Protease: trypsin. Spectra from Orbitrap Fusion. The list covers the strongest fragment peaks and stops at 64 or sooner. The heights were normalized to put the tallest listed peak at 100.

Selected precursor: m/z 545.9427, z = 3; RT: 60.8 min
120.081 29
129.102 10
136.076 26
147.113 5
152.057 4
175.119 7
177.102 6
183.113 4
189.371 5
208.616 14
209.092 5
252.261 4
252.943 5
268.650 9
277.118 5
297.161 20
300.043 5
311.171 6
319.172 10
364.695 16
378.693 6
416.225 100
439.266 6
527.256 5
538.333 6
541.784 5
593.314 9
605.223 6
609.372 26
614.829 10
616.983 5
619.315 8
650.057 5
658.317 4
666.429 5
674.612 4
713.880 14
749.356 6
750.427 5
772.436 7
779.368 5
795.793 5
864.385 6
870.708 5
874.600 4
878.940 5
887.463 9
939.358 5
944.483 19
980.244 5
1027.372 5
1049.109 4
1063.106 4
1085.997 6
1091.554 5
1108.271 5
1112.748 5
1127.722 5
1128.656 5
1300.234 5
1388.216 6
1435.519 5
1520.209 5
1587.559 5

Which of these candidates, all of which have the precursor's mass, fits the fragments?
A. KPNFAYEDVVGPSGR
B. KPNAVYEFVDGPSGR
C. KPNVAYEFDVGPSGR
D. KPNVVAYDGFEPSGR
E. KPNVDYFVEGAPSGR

It is D, KPNVVAYDGFEPSGR. b and y ions matched to peaks: 4 for A, 4 for B, 5 for C, 13 for D and 5 for E.

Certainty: 0.99
Marked peaks: 120.081 [F immonium]; 136.076 [Y immonium]; 175.119 [y1]; 208.616 [y4++]; 277.118 [internal FE]; 311.171 [internal PNV]; 319.172 [y3]; 416.225 [y4]; 439.266 [b4]; 527.256 [y5-H2O]; 538.333 [b5]; 609.372 [b6]; 749.356 [y7]; 772.436 [b7]; 864.385 [y8]; 887.463 [b8]; 944.483 [b9]; 1091.554 [b10]